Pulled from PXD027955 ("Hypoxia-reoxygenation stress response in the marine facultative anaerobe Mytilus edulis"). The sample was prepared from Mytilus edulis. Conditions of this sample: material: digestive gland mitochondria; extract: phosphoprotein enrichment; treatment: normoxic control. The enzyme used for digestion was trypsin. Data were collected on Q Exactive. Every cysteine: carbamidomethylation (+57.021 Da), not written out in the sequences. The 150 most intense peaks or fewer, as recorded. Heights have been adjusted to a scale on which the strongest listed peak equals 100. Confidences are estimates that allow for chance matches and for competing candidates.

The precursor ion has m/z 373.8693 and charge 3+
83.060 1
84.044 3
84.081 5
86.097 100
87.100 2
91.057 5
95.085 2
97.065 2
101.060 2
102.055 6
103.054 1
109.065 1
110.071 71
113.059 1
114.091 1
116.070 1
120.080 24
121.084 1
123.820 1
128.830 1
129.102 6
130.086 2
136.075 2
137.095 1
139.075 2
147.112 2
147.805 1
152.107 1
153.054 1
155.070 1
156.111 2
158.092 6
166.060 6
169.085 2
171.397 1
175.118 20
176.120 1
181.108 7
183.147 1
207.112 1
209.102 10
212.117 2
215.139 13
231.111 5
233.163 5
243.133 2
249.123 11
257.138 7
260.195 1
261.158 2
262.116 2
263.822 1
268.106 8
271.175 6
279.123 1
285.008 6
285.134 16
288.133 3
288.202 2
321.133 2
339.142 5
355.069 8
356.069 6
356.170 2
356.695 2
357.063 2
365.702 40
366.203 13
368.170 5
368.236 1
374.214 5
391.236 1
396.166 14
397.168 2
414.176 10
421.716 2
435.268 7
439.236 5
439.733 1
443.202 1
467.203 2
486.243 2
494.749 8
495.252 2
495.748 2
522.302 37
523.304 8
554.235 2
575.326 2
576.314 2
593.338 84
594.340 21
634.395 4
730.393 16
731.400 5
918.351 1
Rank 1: LEFHASFLR (almost certain)
PTMs: none | Monoisotopic mass: 1118.5873 Da | Precursor error: -1.1 ppm | Bond coverage: 7 of 8 | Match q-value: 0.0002
Ion assignments: 175.12 is y1, 288.20 is y2, 435.27 is y3, 522.30 is y4, 593.34 is y5, 730.39 is y6, 365.70 is y6++, 439.24 is y7++, 243.13 is b2, 158.09 is y1-NH3, 271.18 is y2-NH3, 575.33 is y5-H2O, 576.31 is y5-NH3, 356.70 is y6-H2O++, 494.75 is y8-H2O++, 215.14 is a2, 181.11 is int HA-CO, 209.10 is int HA, 233.16 is int FL-CO, 257.14 is int FH-CO, 261.16 is int FL, 285.13 is int FH, 356.17 is int FHA, 396.17 is int EFH-H2O, 414.18 is int EFH, 443.20 is int FHAS, 84.04 is immonium E-H2O, 86.10 is immonium L/I, 102.06 is immonium E, 110.07 is immonium H, 120.08 is immonium F, 87.10 is immonium L/I 13C, 121.08 is immonium F 13C, 176.12 is y1 13C, 366.20 is y6++ 13C, 397.17 is int EFH-H2O 13C, 495.25 is y8-H2O++ 13C, 523.30 is y4 13C, 594.34 is y5 13C, 731.40 is y6 13C